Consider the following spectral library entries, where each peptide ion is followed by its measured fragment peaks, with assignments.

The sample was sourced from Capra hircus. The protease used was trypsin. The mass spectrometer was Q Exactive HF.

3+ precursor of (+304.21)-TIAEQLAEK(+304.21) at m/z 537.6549
101.071=36 (immonium Q)
102.055=56 (immonium E)
110.071=5
128.061=4
129.066=19
129.102=6
139.087=7
141.093=16
143.109=6
145.101=11
147.077=6
147.110=19
149.117=6
153.107=6
157.134=7 (internal IA-CO)
159.104=6
173.092=20 (internal AE-CO)
185.129=6 (internal IA)
196.145=4
197.130=5
201.087=40 (internal AE)
201.182=27
203.183=33
205.191=18
213.115=5
214.156=6
218.114=5
219.193=22
221.194=26
223.201=13
240.098=19
251.168=8
258.109=11
258.144=4
295.692=17
305.209=19 (cleaved tag)
329.145=5 (internal AEQ)
342.156=5
344.160=5
360.214=7
362.224=13
388.244=49
390.223=5
406.255=69 (b1)
451.314=63 (y1)
473.334=7
475.313=8
491.348=12 (a2)
501.330=22 (b2-H2O)
518.342=4
519.340=88 (b2)
562.349=21 (y2-H2O)
572.367=5 (b3-H2O)
580.356=42 (y2)
589.374=4
590.377=100 (b3)
651.393=49 (y3)
691.422=7 (a4)
701.409=4 (b4-H2O)
719.419=69 (b4)
736.446=17
764.483=11 (y4)
819.485=10 (a5)
847.478=69 (b5)
Assignment confidence: near certain

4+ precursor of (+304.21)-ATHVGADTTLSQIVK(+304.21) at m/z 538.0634
101.071=26 (immonium Q)
102.055=9
105.066=10
110.071=66 (immonium H)
129.102=17
136.076=12
139.087=18
141.103=19
145.100=16
147.110=25
149.117=10
153.108=26
157.097=14
157.134=23
159.104=10
163.111=17
175.119=13
185.092=11
185.129=26
191.105=68
201.183=34
203.184=39
205.191=20
216.097=16
219.192=37
221.194=29
223.201=13
227.410=13
227.438=13
255.147=11
272.174=9
274.143=17
292.156=14
305.208=34
307.679=25 (b3^2)
323.220=9
345.216=10
357.219=15 (b4^2)
374.864=10
385.728=21 (b5^2)
410.247=12
421.237=13 (b6^2)
451.314=100 (y1)
477.297=12 (b2)
478.757=58 (b7^2)
507.274=9
515.289=10
520.271=47 (b8-H2O^2)
529.281=32 (b8^2)
548.791=31
549.284=12
550.382=52 (y2)
561.794=60
570.296=14
570.798=68 (b9-H2O^2)
579.803=16 (b9^2)
614.349=27 (b3)
663.468=9 (y3)
670.857=11 (b11-H2O^2)
685.397=46
713.405=12
784.472=22
867.025=10
885.514=38
Assignment confidence: near certain

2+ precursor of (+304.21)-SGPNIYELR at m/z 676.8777
102.055=4 (immonium E)
112.087=5 (immonium R-NH3)
136.076=17 (immonium Y)
141.092=5
145.101=5
147.109=7
155.082=3 (internal GP)
156.113=5
158.092=10 (y1-NH3)
159.104=5
163.111=6
175.119=43 (y1)
201.182=21
203.184=16
205.191=6
212.103=12 (internal PN)
219.192=7
221.194=5
269.125=5 (internal GPN)
271.176=9 (y2-NH3)
288.203=44 (y2)
293.114=6 (internal YE)
305.208=3
325.188=6 (internal PNI)
354.214=4
356.156=6
374.230=9
382.209=5 (internal GPNI)
392.241=13 (b1)
406.203=4
417.245=5 (y3)
431.251=3 (b2-H2O)
441.244=5
442.176=4
449.262=9 (b2)
452.211=4
469.241=5
522.352=4
563.273=4
580.309=10 (y4)
660.358=25 (b4)
667.870=4 (precursor-H2O^2)
693.391=6 (y5)
708.405=3
745.445=9 (a5)
773.443=15 (b5)
790.413=6 (y6-NH3)
807.440=4 (y6)
904.488=13 (y7)
936.515=6 (b6)
961.510=26 (y8)
1018.531=3
1030.525=6
1031.516=4
1048.542=100
1065.547=5 (b7)
1132.564=4
1134.562=7
1188.632=6
1192.639=6
1204.633=7
1206.634=15
1210.652=18
1212.648=8
Assignment confidence: near certain